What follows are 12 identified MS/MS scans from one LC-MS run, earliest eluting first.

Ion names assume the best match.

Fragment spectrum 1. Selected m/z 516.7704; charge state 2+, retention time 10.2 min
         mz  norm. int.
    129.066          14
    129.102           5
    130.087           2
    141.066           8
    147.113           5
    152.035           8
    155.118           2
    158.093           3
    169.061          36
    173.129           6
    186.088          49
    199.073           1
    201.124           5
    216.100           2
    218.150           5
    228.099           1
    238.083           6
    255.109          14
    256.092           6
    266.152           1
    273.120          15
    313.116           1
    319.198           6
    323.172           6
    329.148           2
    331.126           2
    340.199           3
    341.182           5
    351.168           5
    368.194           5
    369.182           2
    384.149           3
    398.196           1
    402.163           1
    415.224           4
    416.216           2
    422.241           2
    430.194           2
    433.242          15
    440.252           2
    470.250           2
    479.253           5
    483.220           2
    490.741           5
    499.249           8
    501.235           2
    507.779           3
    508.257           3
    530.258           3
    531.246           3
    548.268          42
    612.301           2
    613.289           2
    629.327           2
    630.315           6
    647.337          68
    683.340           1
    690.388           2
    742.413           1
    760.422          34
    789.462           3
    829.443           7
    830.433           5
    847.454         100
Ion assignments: 147.11 (y1 +K); 218.15 (y2 +A); 319.20 (y3 +T); 433.24 (y4 +N); 548.27 (y5 +D); 647.34 (y6 +V); 760.42 (y7 +L); 847.45 (y8 +S); 186.09 (b2 +GQ); 273.12 (b3 +S); 129.10 (y1-H2O); 130.09 (y1-NH3); 201.12 (y2-NH3); 416.22 (y4-NH3); 530.26 (y5-H2O); 531.25 (y5-NH3); 629.33 (y6-H2O); 630.32 (y6-NH3); 742.41 (y7-H2O); 829.44 (y8-H2O); 830.43 (y8-NH3); 479.25 (y9-H2O²⁺); 169.06 (b2-NH3); 255.11 (b3-H2O); 256.09 (b3-NH3); 368.19 (b4-H2O); 158.09 (a2); 508.26 (precursor-NH3²⁺); 216.10 (QS internal); 313.12 (DNT-H2O internal); 329.15 (VDN internal); 331.13 (DNT internal); 402.16 (DNTA internal); 430.19 (VDNT internal)
Peptide: GQSLVDNTAK
Certainty: confident, 99%
Runners-up: -
Modifications: none | Elemental formula: C42H73N13O17 | Backbone bonds with an ion: 8 of 9

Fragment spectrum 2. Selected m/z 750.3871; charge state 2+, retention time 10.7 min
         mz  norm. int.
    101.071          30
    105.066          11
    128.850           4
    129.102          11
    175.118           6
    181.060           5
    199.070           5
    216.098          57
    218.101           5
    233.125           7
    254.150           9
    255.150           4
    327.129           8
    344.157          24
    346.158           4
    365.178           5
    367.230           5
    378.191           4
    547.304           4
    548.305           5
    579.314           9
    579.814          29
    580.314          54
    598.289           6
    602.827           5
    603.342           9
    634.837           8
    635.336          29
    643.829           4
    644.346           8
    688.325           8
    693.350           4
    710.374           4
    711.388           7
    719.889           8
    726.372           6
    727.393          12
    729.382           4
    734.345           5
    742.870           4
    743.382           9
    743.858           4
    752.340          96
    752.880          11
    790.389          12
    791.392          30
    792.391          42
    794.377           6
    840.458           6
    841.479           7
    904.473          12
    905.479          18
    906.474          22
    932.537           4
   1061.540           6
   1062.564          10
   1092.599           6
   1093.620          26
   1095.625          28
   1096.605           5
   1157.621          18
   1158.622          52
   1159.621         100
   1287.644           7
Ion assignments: 175.12 (y1 +R); 790.39 (y6); 216.10 (b2 +SQ); 344.16 (b3 +Q); 199.07 (b2-NH3); 327.13 (b3-NH3); 101.07 (immonium Q)
Peptide: SQQPGVLPENM(ox)KR
Certainty: fairly confident, 90%
Runners-up: -
Modifications: oxidation on M11 | Elemental formula: C62H106N20O21S | Backbone bonds with an ion: 4 of 12

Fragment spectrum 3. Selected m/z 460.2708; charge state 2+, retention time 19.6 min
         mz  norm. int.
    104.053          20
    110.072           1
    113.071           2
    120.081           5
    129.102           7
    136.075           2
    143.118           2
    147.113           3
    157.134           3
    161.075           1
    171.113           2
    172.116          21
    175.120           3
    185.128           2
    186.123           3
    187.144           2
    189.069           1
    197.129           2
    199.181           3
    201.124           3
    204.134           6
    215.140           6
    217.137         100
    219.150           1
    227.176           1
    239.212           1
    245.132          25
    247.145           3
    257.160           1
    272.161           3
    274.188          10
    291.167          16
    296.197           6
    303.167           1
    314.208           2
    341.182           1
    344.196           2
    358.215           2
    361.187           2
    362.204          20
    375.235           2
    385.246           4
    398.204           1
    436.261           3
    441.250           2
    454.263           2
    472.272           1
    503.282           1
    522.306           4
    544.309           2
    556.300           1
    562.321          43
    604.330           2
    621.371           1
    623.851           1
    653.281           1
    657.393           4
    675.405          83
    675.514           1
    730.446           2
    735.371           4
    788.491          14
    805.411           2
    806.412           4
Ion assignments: 147.11 (y1 +K); 204.13 (y2 +G); 291.17 (y3 +S); 362.20 (y4 +A); 562.32 (y6 +TV); 675.41 (y7 +I); 788.49 (y8 +I); 245.13 (b2 +MI); 358.22 (b3 +I); 129.10 (y1-H2O); 186.12 (y2-H2O); 344.20 (y4-H2O); 544.31 (y6-H2O); 657.39 (y7-H2O); 441.25 (b4-H2O); 217.14 (a2); 143.12 (VA-CO internal); 171.11 (VA internal); 187.14 (IT-CO internal); 197.13 (IT-H2O internal); 199.18 (II-CO internal); 201.12 (TV internal); 215.14 (IT internal); 227.18 (II internal); 272.16 (TVA internal); 296.20 (ITV-H2O internal); 314.21 (ITV internal); 385.25 (ITVA internal); 104.05 (immonium M)
Peptide: MIITVASGK
Certainty: confident, 99%
Runners-up: -
Modifications: none | Elemental formula: C40H74N10O12S | Backbone bonds with an ion: 7 of 8

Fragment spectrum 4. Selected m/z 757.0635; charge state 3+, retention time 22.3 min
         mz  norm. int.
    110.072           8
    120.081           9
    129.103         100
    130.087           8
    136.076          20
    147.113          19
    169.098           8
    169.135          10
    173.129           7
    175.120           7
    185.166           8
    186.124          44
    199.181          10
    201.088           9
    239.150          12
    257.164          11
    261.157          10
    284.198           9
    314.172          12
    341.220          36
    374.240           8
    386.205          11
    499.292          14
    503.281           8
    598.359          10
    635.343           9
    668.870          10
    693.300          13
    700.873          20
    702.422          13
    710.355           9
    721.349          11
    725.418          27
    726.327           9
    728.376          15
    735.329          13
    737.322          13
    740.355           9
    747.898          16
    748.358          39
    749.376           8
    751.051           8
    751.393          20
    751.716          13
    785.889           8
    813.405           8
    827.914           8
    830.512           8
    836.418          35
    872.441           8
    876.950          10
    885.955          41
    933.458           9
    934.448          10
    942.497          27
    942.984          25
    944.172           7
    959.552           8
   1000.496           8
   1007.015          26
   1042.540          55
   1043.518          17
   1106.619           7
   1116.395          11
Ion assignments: 147.11 (y1 +K); 261.16 (y2 +N); 374.24 (y3 +L); 503.28 (y4 +E); 702.42 (y6 +AK); 830.51 (y7 +K); 959.55 (y8 +E); 1106.62 (y9 +F); 635.34 (y10²⁺ +Y); 728.38 (y12²⁺ +GE); 785.89 (y13²⁺ +D); 836.42 (y14²⁺ +T); 885.96 (y15²⁺ +V); 942.50 (y16²⁺ +I); 1007.02 (y17²⁺ +E); 1042.54 (y18²⁺ +A); 186.12 (b2 +GK); 257.16 (b3 +A); 386.21 (b4 +E); 499.29 (b5 +I); 598.36 (b6 +V); 1000.50 (b10); 129.10 (y1-H2O); 130.09 (y1-NH3); 827.91 (y14-NH3²⁺); 876.95 (y15-H2O²⁺); 169.10 (b2-NH3); 239.15 (b3-H2O); 120.08 (b3-H2O²⁺); 751.05 (precursor-H2O³⁺); 751.39 (precursor-NH3³⁺); 201.09 (AE internal); 314.17 (AEI internal); 136.08 (immonium Y)
Peptide: GKAEIVTDGEYFEKAKELNK
Certainty: confident, 99%
Runners-up: -
Modifications: none | Elemental formula: C101H161N25O34 | Backbone bonds with an ion: 16 of 19

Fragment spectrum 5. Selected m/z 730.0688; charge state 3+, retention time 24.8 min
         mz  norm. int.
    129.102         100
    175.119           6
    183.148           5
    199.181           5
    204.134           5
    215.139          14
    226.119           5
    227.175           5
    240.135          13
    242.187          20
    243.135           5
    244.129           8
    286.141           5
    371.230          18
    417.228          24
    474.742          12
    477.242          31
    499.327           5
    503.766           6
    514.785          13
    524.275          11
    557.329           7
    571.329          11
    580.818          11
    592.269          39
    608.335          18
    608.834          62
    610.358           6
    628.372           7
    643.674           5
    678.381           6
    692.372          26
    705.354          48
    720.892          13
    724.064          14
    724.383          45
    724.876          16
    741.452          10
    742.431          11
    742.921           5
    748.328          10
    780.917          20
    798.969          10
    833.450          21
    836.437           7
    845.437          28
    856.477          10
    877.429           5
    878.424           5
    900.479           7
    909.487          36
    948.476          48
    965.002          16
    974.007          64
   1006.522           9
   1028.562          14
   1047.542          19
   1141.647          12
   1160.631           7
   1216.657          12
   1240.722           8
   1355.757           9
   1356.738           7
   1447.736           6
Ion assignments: 175.12 (y1 +R); 477.24 (y4 +STN); 592.27 (y5 +D); 705.35 (y6 +L); 833.45 (y7 +K); 417.23 (y7²⁺); 948.48 (y8 +D); 474.74 (y8²⁺); 1047.54 (y9 +V); 524.28 (y9²⁺); 1160.63 (y10 +L); 580.82 (y10²⁺); 1447.74 (y13 +GTE); 780.92 (y14²⁺ +I); 845.44 (y15²⁺ +E); 909.49 (y16²⁺ +K); 974.01 (y17²⁺ +E); 692.37 (y18³⁺ +K); 242.19 (b2 +LK); 371.23 (b3 +E); 499.33 (b4 +K); 628.37 (b5 +E); 741.45 (b6 +I); 1028.56 (b9 +GTE); 514.79 (b9²⁺); 1141.65 (b10 +L); 571.33 (b10²⁺); 1240.72 (b11 +V); 1355.76 (b12 +D); 678.38 (b12²⁺); 798.97 (b14²⁺ +KL); 856.48 (b15²⁺ +D); 836.44 (y15-H2O²⁺); 900.48 (y16-H2O²⁺); 965.00 (y17-H2O²⁺); 610.36 (b5-H2O); 724.06 (precursor-H2O³⁺); 215.14 (EI-CO internal); 243.14 (EI internal); 244.13 (DK internal)
Peptide: LKEKEIGTELVDKLDSTNR
Certainty: confident, 99%
Runners-up: -
Modifications: none | Elemental formula: C93H162N26O34 | Backbone bonds with an ion: 14 of 18

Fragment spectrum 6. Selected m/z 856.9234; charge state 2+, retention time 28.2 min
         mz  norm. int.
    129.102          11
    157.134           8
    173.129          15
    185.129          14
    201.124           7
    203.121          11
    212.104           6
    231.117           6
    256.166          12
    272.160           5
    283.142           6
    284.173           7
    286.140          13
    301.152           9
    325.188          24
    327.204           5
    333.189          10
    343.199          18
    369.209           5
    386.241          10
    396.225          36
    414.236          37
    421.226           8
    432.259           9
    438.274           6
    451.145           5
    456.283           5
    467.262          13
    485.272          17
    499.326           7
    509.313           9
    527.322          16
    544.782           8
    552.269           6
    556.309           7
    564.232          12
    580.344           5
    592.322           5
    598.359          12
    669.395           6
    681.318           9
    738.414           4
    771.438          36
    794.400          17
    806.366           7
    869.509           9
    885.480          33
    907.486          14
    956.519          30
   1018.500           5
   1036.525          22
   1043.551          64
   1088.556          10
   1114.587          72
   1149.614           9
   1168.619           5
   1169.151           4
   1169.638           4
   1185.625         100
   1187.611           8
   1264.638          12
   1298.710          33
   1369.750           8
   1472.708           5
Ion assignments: 284.17 (y2 +HK); 421.23 (y3 +H); 552.27 (y4 +M); 681.32 (y5 +E); 794.40 (y6 +L); 907.49 (y7 +I); 1036.53 (y8 +E); 1149.61 (y9 +I); 1264.64 (y10 +D); 286.14 (b3 +LGD); 564.23 (b5 +YD); 806.37 (b7 +IE); 129.10 (y1-H2O)
Peptide: LGDYDIEILEMHHK
Certainty: fairly confident, 90%
Runners-up: -
Modifications: none | Elemental formula: C76H117N19O24S | Backbone bonds with an ion: 10 of 13
Another precursor seems to contribute: ALASAIAASANPEIVSAR, 2+, precursor 856.47. Ions: 185.13 (b2); 256.17 (b3); 333.19 (y3); 343.20 (b4); 414.24 (b5); 432.26 (y4); 527.32 (b6); 598.36 (b7); 669.40 (b8); 771.44 (y7); 885.48 (y8); 956.52 (y9); 1043.55 (y10); 1114.59 (y11); 1185.63 (y12); 1298.71 (y13); 1369.75 (y14)

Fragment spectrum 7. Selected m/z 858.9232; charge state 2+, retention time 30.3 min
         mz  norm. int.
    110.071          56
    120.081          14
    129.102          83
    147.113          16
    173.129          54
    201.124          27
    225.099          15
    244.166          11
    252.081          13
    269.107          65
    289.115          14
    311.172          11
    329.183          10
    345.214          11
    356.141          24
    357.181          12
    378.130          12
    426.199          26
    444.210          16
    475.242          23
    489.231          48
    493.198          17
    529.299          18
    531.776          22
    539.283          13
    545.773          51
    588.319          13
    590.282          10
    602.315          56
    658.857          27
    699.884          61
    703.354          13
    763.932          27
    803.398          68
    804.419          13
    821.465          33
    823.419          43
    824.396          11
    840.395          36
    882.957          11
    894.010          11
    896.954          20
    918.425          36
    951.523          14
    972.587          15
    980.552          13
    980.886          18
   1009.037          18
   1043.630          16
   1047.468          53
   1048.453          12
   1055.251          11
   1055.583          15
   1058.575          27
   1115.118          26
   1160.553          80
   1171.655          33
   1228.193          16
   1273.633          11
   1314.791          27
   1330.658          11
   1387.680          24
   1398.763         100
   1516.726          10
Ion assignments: 147.11 (y1 +K); 244.17 (y2 +P); 345.21 (y3 +T); 803.40 (y7); 918.43 (y8 +D); 1047.47 (y9 +E); 1160.55 (y10 +L); 1273.63 (y11 +I); 1330.66 (y12 +G); 1387.68 (y13 +G); 1516.73 (y14 +E); 201.12 (b2 +SI); 444.21 (b5 +EGG); 129.10 (y1-H2O); 426.20 (b5-H2O); 539.28 (b6-H2O); 173.13 (a2)
Peptide: SIEGGILEDPMTETPK
Certainty: confident, 99%
Runners-up: -
Modifications: none | Elemental formula: C73H121N17O28S | Backbone bonds with an ion: 11 of 15

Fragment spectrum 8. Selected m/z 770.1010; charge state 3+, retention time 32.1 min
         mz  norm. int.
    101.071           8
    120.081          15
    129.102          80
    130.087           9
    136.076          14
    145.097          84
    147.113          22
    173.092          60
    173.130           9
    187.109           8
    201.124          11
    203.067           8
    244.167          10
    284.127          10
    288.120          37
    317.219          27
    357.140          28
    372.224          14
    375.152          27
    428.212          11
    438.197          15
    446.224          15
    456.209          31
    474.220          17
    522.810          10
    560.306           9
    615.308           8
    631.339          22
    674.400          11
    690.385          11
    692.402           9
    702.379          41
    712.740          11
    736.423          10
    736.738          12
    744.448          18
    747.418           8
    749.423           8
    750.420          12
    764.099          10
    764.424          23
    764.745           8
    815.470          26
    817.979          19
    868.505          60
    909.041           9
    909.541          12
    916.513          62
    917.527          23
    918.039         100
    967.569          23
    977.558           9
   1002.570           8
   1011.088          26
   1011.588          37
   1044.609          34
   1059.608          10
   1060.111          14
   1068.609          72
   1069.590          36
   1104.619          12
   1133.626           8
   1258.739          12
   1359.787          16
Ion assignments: 147.11 (y1 +K); 317.22 (y3 +GL); 560.31 (y5 +QD); 631.34 (y6 +A); 702.38 (y7 +A); 815.47 (y8 +L); 916.51 (y9 +T); 1044.61 (y10 +K); 522.81 (y10²⁺); 1258.74 (y12 +TI); 1359.79 (y13 +T); 744.45 (y14²⁺ +K); 817.98 (y15²⁺ +F); 868.51 (y16²⁺ +T); 918.04 (y17²⁺ +V); 967.57 (y18²⁺ +V); 1011.09 (y19²⁺ +S); 1068.61 (y20²⁺ +D); 712.74 (y20³⁺); 173.09 (b2 +TA); 288.12 (b3 +D); 375.15 (b4 +S); 474.22 (b5 +V); 747.42 (b14²⁺); 129.10 (y1-H2O); 130.09 (y1-NH3); 909.04 (y17-H2O²⁺); 1002.57 (y19-NH3²⁺); 357.14 (b4-H2O); 456.21 (b5-H2O); 145.10 (a2); 446.22 (a5); 764.10 (precursor-H2O³⁺); 764.42 (precursor-NH3³⁺); 173.13 (VT-CO internal); 187.11 (SV internal); 201.12 (VT internal); 203.07 (DS internal); 101.07 (immonium Q); 120.08 (immonium F); 909.54 (y17-H2O²⁺ isotope); 1011.59 (y19²⁺ isotope)
Peptide: TADSVVTFKTTIKTLAAQDGLK
Certainty: confident, 99%
Runners-up: -
Modifications: none | Elemental formula: C102H174N26O34 | Backbone bonds with an ion: 17 of 21

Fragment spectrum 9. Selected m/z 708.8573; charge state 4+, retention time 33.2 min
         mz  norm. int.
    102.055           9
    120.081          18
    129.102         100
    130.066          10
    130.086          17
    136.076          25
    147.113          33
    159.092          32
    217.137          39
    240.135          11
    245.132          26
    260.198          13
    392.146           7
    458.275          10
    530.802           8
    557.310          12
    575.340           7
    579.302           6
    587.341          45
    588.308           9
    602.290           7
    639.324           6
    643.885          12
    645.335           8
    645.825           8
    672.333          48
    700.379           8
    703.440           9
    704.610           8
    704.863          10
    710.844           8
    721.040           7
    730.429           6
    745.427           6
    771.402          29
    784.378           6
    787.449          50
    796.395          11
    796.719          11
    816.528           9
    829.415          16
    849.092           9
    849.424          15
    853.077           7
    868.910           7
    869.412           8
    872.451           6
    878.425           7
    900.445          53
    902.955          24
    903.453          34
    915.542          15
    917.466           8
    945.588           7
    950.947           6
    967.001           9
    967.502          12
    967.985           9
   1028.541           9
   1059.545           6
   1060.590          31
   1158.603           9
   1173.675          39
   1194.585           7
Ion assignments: 147.11 (y1 +K); 260.20 (y2 +I); 730.43 (y6); 787.45 (y7 +G); 915.54 (y8 +K); 458.28 (y8²⁺); 829.42 (y14²⁺); 902.96 (y15²⁺ +F); 967.00 (y16²⁺ +K); 721.04 (y18³⁺ +VE); 557.31 (b5); 672.33 (b6 +D); 771.40 (b7 +V); 900.45 (b8 +E); 1028.54 (b9 +K); 588.31 (b10²⁺ +F); 645.83 (b11²⁺ +D); 796.40 (b21³⁺); 129.10 (y1-H2O); 130.09 (y1-NH3); 579.30 (b10-H2O²⁺); 868.91 (b15-H2O²⁺); 869.41 (b15-NH3²⁺); 950.95 (b16-NH3²⁺); 872.45 (a8); 704.61 (precursor-NH3⁴⁺); 392.15 (FDE internal); 102.06 (immonium E); 120.08 (immonium F); 136.08 (immonium Y); 159.09 (immonium W); 704.86 (precursor-NH3⁴⁺ isotope); 903.45 (y15²⁺ isotope); 967.50 (y16²⁺ isotope)
Peptide: SVRVDDVEKFDEFSTYKGGLNWIK
Certainty: fairly confident, 90%
Runners-up: -
Modifications: none | Elemental formula: C129H194N32O40 | Backbone bonds with an ion: 13 of 23
Another precursor seems to contribute: MIIDELKSEVLK, 2+, precursor 709.40. Ions: 245.13 (b2); 575.34 (y5); 602.29 (b5); 703.44 (y6); 1059.55 (b9); 1060.59 (y9); 1173.68 (y10)

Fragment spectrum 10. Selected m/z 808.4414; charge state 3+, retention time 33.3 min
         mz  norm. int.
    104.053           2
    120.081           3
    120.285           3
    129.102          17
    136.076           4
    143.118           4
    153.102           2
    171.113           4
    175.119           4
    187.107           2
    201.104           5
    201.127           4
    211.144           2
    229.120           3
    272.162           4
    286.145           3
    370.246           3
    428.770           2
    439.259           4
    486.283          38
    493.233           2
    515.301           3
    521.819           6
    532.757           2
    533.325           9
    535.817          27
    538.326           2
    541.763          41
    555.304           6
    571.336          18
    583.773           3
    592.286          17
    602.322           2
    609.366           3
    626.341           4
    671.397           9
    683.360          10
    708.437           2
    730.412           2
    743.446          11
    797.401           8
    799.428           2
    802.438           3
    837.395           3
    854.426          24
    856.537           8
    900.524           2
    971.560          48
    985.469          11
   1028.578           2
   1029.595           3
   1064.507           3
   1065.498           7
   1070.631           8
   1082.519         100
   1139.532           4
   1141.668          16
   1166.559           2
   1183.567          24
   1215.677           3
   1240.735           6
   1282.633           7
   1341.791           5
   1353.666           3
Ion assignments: 175.12 (y1 +R); 555.30 (y5); 626.34 (y6 +A); 683.36 (y7 +G); 797.40 (y8 +N); 854.43 (y9 +G); 985.47 (y10 +M); 493.23 (y10²⁺); 1082.52 (y11 +P); 541.76 (y11²⁺); 1183.57 (y12 +T); 592.29 (y12²⁺); 1282.63 (y13 +V); 1353.67 (y14 +A); 370.25 (b4); 743.45 (b7 +YPL); 856.54 (b8 +I); 428.77 (b8²⁺); 971.56 (b9 +D); 486.28 (b9²⁺); 1070.63 (b10 +V); 535.82 (b10²⁺); 1141.67 (b11 +A); 571.34 (b11²⁺); 1240.74 (b12 +V); 1341.79 (b13 +T); 671.40 (b13²⁺); 837.40 (y9-NH3); 1065.50 (y11-NH3); 583.77 (y12-NH3²⁺); 515.30 (b5-H2O); 802.44 (precursor-H2O³⁺); 143.12 (GI-CO internal); 171.11 (GI internal); 211.14 (PL internal); 229.12 (ID internal); 272.16 (AVT internal); 439.26 (PLID internal); 538.33 (PLIDV internal); 609.37 (PLIDVA internal); 104.05 (immonium M); 136.08 (immonium Y)
Peptide: AGIKYPLIDVAVTPMGNGAGH(ox)AVR
Certainty: confident, 99%
Runners-up: -
Modifications: oxidation on H21 | Elemental formula: C107H175N31O31S | Backbone bonds with an ion: 15 of 23

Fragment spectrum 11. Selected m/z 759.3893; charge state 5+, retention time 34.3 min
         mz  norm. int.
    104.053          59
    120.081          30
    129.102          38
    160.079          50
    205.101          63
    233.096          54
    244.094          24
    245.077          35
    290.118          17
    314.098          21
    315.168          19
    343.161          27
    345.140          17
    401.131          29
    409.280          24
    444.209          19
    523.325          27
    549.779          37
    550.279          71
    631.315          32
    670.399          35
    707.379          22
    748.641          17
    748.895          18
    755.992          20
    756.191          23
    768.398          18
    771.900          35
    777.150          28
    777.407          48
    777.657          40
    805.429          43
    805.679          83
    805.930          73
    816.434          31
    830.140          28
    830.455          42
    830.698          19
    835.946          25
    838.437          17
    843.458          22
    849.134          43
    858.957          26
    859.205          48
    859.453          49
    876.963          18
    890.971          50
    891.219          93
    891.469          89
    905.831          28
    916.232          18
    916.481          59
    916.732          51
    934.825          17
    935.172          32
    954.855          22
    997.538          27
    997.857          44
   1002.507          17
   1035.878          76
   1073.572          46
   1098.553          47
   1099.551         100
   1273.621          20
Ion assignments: 631.32 (y6); 816.43 (y8 +GK); 707.38 (y15²⁺); 771.90 (y16²⁺ +E); 835.95 (y17²⁺ +K); 905.83 (y26³⁺); 934.83 (y27³⁺ +S); 997.54 (y29³⁺ +ST); 1035.88 (y30³⁺ +D); 1073.57 (y31³⁺ +I); 233.10 (b2 +MT); 290.12 (b3 +G); 876.96 (y18-NH3²⁺); 205.10 (a2); 755.99 (precursor-NH3⁵⁺); 244.09 (GAD internal); 315.17 (KEG internal); 343.16 (ENV internal); 345.14 (TGAD internal); 104.05 (immonium M); 120.08 (immonium F); 756.19 (precursor-NH3⁵⁺ isotope)
Peptide: MTGADVIDSTSDDEKIVFVVKEGDIGAAIGKGGENVR
Certainty: fairly confident, 90%
Runners-up: -
Modifications: none | Elemental formula: C161H266N44O59S | Backbone bonds with an ion: 12 of 36

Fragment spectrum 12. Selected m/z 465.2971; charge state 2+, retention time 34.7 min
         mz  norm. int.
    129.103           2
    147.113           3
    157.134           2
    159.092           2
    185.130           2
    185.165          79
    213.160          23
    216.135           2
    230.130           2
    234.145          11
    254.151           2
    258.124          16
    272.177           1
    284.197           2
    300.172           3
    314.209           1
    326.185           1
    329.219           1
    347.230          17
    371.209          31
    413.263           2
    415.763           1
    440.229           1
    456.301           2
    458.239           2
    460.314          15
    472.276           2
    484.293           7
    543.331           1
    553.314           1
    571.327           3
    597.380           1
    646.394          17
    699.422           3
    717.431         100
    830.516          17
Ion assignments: 147.11 (y1 +K); 234.15 (y2 +S); 347.23 (y3 +L); 460.31 (y4 +L); 646.39 (y5 +W); 717.43 (y6 +A); 830.52 (y7 +I); 415.76 (y7²⁺); 213.16 (b2 +VI); 284.20 (b3 +A); 129.10 (y1-H2O); 216.14 (y2-H2O); 329.22 (y3-H2O); 699.42 (y6-H2O); 185.17 (a2); 157.13 (IA-CO internal); 185.13 (IA internal); 230.13 (AW-CO internal); 258.12 (AW internal); 272.18 (WL-CO internal); 300.17 (WL internal); 314.21 (LLS internal); 371.21 (IAW internal); 484.29 (IAWL internal); 159.09 (immonium W)
Peptide: VIAWLLSK
Certainty: confident, 99%
Runners-up: -
Modifications: none | Elemental formula: C46H76N10O10 | Backbone bonds with an ion: 7 of 7

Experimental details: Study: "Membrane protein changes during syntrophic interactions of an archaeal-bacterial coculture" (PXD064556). Species in the dataset: Nitratidesulfovibrio vulgaris str. Hildenborough and Methanococcus maripaludis S2. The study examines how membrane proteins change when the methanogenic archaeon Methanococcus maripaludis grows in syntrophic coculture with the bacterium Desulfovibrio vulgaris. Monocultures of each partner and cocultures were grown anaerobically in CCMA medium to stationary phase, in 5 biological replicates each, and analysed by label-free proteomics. Experimental condition: treatment: monoculture; material: whole cells; medium: CCMA medium, anaerobic, 37 °C; time: stationary phase. Protease used: trypsin. The instrument was Orbitrap Exploris 480, and the fragmentation method was HCD.